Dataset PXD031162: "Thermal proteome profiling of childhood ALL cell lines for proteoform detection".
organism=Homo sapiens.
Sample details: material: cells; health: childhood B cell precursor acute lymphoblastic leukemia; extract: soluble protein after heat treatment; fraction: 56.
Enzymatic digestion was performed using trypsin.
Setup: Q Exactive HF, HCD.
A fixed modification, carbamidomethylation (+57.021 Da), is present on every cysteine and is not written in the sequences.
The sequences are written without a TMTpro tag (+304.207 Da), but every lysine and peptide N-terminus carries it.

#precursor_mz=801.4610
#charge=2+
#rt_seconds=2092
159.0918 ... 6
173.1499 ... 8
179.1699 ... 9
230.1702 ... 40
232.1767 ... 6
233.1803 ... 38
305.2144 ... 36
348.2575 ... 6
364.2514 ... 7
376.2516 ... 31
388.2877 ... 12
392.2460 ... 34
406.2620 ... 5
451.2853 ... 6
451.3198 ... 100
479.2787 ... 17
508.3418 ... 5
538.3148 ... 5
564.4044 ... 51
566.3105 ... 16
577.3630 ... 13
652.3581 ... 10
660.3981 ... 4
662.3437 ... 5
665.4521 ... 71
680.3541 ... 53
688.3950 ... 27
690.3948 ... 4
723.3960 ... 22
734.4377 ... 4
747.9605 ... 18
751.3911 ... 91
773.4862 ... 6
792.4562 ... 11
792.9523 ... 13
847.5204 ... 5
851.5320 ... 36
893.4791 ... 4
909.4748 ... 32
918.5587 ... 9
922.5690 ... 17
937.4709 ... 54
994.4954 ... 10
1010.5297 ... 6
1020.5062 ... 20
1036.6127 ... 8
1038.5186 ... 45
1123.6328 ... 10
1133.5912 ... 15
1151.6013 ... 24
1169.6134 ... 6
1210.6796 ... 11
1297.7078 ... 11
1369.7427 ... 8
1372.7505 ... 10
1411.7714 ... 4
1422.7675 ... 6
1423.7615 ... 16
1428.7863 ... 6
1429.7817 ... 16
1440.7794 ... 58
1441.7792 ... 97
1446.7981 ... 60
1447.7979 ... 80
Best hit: SSSNAWTLK 0.99
Formula: C59[13C]14H118N14[15N]4O21; Calculated monoisotopic mass: 1600.9070 Da; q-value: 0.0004; Protein: Phosphoinositide 3-kinase regulatory subunit 4 (PIK3R4, Q99570); Protein positions: 1128-1136; Species: Homo sapiens
Peak annotations:
- y1, 451.3198
- b5, 751.3911
- y3, 665.4521
- b6, 937.4709
- b4, 680.3541
- y2, 564.4044
- b7, 1038.5186
- cleaved tag, 305.2144
- y4, 851.5320
- b1, 392.2460
- a6, 909.4748
- b8, 1151.6013
- a5, 723.3960
- b7-H2O, 1020.5062
- y5, 922.5690
- b2, 479.2787
- b3, 566.3105
- b8-H2O, 1133.5912
- precursor-NH3++, 792.9523
- precursor-H2O++, 792.4562
- y8, 1210.6796
- a4, 652.3581
- y6, 1036.6127
- a1, 364.2514
- imm W, 159.0918
- a7, 1010.5297
- a2, 451.2853
- a3, 538.3148
- b4-H2O, 662.3437